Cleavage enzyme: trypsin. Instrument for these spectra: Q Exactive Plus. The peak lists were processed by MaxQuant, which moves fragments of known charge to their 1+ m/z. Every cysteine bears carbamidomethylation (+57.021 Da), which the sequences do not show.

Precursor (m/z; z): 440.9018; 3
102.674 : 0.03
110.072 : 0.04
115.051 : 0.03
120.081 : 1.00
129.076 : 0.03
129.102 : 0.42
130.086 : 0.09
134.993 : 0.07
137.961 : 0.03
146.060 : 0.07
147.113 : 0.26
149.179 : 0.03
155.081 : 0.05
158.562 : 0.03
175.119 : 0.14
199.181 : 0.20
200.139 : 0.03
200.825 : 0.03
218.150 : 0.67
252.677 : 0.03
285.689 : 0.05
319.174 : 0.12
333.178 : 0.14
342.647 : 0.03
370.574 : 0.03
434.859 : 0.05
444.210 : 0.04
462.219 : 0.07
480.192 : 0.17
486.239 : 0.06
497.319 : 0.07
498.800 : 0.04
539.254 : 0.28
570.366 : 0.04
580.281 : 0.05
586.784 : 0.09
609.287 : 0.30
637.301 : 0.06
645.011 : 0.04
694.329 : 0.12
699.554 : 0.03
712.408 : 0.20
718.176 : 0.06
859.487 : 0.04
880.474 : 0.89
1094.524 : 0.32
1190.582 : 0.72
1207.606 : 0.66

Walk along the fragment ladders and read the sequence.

The precursor has m/z 440.9018 and charge 3+, which gives a neutral mass of 1319.684 Da.

The y-ion series, read from the C-terminus, with a start of 19.018 (water plus a proton):
y1 147.113: +128.095 = K
y2 218.150: +71.037 = A
y3 333.178: +115.028 = D
y4 462.219: +129.041 = E
y5 609.287: +147.068 = F
y 1094.524: +485.237 = unidentified residues
y 1207.606: +113.082 = L/I
Gap between the last y ion and the whole peptide (MH+): 113.08 = L/I

b series read N-terminus first; origin at a proton (1.007):
b 497.319: +496.312 = unidentified residues
b 712.408: +215.089 = a mass that would fit N + T, or Q + S
b 859.487: +147.079 = F

The complement of y 1094.524 lies 270.14 from b 497.319: a mass that would fit N + R

These steps get as far as LL(270.14 Da)(215.089 Da)FEDAK, leaving the gaps open. Read L as L or I.

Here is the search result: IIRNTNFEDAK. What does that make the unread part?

270.14: RN, 270.144 by calculation
215.089: TN, 215.091 by calculation
The peptide's calculated mass is 1319.683 Da.

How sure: 99%
Ion assignments: 120.081: Imm-F; 1190.582: y10-NH3; 218.150: y2; 1207.606: y10; 129.102: y1-H2O; 1094.524: y9; 609.287: y5; 539.254: y9-NH3 2+; 147.113: y1; 199.181: a2; 712.408: b6; 333.178: y3; 130.086: y1-NH3; 462.219: y4; 497.319: b4; 486.239: internal RNTN; 444.210: y4-H2O; 859.487: b7; 200.139: y2-H2O